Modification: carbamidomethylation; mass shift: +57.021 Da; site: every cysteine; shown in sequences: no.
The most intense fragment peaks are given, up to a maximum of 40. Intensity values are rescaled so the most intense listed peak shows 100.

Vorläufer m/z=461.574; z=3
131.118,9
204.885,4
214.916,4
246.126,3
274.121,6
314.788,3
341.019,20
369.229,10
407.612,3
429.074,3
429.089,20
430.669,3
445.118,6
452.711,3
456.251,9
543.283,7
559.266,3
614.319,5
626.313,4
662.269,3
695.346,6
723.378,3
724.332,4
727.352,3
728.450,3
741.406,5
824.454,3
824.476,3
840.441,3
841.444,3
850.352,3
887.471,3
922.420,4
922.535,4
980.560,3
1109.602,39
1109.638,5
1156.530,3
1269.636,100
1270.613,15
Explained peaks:
- 369.229: y3 +PPR
- 456.251: y4 +S
- 543.283: y5 +S
- 614.319: y6 +A
- 824.454: y8 +PL
- 980.560: y9 +R
- 1109.602: y10 +E
- 1269.636: y11 +C
- 274.121: b2 +LC
- 559.266: b4 +ER
- 840.441: b7 +PLA
- 626.313: y11-H2O 2+
- 246.126: a2
- 841.444: b7 isotope
Possible peptides:
#1 LCERPLASSPPR: 99%
PTMs: only the fixed ones
Chemical formula: C58H99N19O18S
Explained intensity: 58%
Bond coverage: 8 of 11
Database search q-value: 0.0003
Protein match: AKAP3 isoform 1 (AKAP3, A0A6D2XEQ1)
Protein positions: 628-639

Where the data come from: Species listed for the study: Pan troglodytes and Pongo pygmaeus. Sample conditions: material: sperm cells. The protein sample was treated with trypsin for digestion. Spectrometer: Orbitrap Fusion.